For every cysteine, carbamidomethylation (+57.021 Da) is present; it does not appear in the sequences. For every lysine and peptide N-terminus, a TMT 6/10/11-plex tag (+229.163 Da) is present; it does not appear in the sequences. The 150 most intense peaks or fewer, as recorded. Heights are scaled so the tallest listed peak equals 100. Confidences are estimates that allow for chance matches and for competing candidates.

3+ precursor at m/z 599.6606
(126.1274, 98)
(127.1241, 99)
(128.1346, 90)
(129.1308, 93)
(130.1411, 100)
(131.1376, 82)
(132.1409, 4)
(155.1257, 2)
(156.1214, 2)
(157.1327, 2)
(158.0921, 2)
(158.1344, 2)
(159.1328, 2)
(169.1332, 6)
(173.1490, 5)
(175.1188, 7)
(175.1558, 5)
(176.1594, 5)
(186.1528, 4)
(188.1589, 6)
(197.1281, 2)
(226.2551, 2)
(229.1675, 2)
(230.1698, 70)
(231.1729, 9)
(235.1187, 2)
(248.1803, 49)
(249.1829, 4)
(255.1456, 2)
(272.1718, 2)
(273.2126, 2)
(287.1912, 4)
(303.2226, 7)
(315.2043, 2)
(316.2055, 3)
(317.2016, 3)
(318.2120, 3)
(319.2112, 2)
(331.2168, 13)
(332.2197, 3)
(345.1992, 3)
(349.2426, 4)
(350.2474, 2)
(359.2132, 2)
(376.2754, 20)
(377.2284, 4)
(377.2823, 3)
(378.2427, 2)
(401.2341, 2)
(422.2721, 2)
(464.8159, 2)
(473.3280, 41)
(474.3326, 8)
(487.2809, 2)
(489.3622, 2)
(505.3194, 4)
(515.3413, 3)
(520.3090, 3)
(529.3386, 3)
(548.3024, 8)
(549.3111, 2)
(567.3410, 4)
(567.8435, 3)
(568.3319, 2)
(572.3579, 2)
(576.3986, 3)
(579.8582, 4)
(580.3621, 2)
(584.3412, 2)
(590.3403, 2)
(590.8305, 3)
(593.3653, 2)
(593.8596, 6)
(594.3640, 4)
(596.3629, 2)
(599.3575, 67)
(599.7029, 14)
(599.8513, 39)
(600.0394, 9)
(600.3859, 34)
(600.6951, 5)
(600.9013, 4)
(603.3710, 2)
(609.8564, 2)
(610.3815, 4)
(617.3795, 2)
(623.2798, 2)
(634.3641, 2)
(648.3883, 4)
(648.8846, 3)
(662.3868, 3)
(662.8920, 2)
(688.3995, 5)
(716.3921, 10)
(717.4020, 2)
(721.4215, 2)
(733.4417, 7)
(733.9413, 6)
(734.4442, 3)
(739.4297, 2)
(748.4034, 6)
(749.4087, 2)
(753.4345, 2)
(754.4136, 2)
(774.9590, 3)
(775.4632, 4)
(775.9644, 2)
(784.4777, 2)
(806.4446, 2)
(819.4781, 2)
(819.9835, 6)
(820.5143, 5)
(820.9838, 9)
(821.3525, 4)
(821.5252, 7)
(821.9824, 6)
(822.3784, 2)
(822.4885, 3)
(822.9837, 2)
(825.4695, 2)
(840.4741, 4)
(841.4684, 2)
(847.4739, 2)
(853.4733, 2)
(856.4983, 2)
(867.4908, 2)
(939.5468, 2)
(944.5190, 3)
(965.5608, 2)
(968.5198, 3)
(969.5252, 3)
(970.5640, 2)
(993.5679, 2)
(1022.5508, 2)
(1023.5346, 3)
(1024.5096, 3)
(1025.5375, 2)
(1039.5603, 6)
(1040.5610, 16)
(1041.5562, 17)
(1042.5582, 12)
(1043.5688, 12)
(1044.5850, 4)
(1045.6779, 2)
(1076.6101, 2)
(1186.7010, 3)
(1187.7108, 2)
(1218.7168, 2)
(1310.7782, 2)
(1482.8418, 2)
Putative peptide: GNFPAHPVNEEK (0.90)
Formula: C75[13C]8H127N19[15N]2O23
Explained intensity: 52%
Bond coverage: 10 of 11
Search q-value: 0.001
Protein: Isoform 4 of Microtubule-associated protein 4 (MAP4, P27816-4)
Location: 207-218
Observed mass: 1795.960 Da
Peak labels: 376.28 is y1 | 505.32 is y2 | 634.36 is y3 | 748.40 is y4 | 847.47 is y5 | 944.52 is y6 | 287.19 is b1 | 401.23 is b2 | 548.30 is b3 | 716.39 is b5 | 520.31 is a3 | 688.40 is a5 | 230.17 is tag ion | 126.13 is tag reporter | 127.12 is tag reporter | 128.13 is tag reporter | 129.13 is tag reporter | 130.14 is tag reporter | 131.14 is tag reporter | 132.14 is tag reporter iso1 | 231.17 is tag ion iso1 | 377.28 is y1 iso1 | 549.31 is b3 iso1 | 717.40 is b5 iso1 | 749.41 is y4 iso1

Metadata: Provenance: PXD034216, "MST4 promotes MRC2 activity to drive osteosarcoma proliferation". Organism of origin: Homo sapiens. Conditions of this sample: strain: SaOS-2; material: osteosarcoma cells; tmt mix: MST4 overexpression and empty vector control, three replicates each. The protease used was trypsin. Acquisition details: instrument Orbitrap Fusion, fragmentation HCD.